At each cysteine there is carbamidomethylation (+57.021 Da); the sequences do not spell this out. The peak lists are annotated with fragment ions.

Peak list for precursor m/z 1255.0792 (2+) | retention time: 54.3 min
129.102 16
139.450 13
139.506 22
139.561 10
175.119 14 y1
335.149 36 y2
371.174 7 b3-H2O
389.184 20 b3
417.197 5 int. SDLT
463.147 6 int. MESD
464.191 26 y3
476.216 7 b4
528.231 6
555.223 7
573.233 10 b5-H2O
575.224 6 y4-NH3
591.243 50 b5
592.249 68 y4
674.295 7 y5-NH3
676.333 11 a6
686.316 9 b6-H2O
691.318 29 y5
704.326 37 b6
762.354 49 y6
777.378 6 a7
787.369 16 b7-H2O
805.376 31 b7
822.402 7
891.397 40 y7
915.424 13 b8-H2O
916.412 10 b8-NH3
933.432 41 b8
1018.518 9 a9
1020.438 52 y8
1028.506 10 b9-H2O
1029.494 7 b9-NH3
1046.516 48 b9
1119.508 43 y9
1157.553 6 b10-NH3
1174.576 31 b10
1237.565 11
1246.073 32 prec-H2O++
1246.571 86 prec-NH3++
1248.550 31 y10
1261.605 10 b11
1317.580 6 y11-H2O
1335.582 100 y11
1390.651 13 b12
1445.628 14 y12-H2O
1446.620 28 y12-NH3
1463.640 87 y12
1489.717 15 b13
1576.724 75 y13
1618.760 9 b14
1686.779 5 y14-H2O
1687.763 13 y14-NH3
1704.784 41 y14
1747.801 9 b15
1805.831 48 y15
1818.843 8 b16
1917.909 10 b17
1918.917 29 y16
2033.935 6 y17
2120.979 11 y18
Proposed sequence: KMESDLTQLQSEVEEAVQECR (prob. 99%)
Modified residues: only the fixed ones
Calculated mass: 2508.1472 Da
Protein match: Myosin-6 (MYH6, P13533)
Observed mass: 2508.144 Da

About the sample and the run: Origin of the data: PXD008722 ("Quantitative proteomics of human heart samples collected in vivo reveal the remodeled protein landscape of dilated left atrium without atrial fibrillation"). Material from Homo sapiens was analysed. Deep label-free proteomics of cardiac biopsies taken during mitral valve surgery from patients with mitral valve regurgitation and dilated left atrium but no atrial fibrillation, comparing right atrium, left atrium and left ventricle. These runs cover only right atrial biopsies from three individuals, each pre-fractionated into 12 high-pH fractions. Experimental condition: material: right atrium biopsy; clinical group: mitral valve regurgitation; fraction: 1. The peptides result from digestion with trypsin. Acquisition details: instrument Q Exactive, fragmentation HCD.